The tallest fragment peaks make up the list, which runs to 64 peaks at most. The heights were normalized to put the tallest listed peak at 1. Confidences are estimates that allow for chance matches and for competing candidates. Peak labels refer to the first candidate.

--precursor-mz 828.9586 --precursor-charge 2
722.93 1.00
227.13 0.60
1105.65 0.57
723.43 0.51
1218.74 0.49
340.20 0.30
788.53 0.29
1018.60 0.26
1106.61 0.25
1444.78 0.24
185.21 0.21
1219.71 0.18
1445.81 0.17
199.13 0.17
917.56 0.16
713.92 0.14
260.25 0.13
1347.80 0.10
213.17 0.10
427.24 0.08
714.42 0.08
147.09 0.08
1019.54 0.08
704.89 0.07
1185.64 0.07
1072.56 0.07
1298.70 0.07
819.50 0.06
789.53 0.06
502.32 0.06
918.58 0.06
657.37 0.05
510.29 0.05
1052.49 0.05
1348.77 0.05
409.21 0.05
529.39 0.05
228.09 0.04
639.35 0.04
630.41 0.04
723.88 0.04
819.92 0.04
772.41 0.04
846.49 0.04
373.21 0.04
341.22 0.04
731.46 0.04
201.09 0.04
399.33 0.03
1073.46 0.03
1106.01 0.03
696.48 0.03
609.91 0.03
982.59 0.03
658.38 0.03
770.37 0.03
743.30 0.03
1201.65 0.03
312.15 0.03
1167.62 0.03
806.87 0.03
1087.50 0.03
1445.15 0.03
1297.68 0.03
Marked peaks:
mz,ion
147.09,y1
185.21,a2
213.17,b2
260.25,y2
373.21,y3
502.32,y4
609.91,y11^2+
630.41,y5
639.35,b6
713.92,y13-H2O^2+
714.42,y6-NH3
722.93,y13^2+
731.46,y6
772.41,y14^2+
788.53,y7
789.53,y7 iso1
917.56,y8
918.58,y8 iso1
1018.60,y9
1019.54,y9 iso1
1105.65,y10
1201.65,y11-NH3
1218.74,y11
1219.71,y11 iso1
1347.80,y12
1348.77,y12 iso1
1444.78,y13
Potential peptides:
#1 IVPEISTEGTQEIIK (very strong)
Calculated monoisotopic mass: 1655.8982 Da
Precursor mass error: +2.7 ppm
Explained intensity: 58%
Cleavages seen: 14 of 14
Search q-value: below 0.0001
Protein's organism: Nitrosopumilus maritimus
Order not fixed by the main ion series: none

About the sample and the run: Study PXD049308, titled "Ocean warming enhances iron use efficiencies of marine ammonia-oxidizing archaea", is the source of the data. The sample is from Nitrosopumilus maritimus SCM1. Experimental condition: strain: SCM1; material: whole cells; medium: trace metal clean medium with 1 mM ammonia. The protease here was trypsin. These spectra were measured on Orbitrap Fusion. Low-resolution MS/MS; allow 0.5 m/z on fragment masses.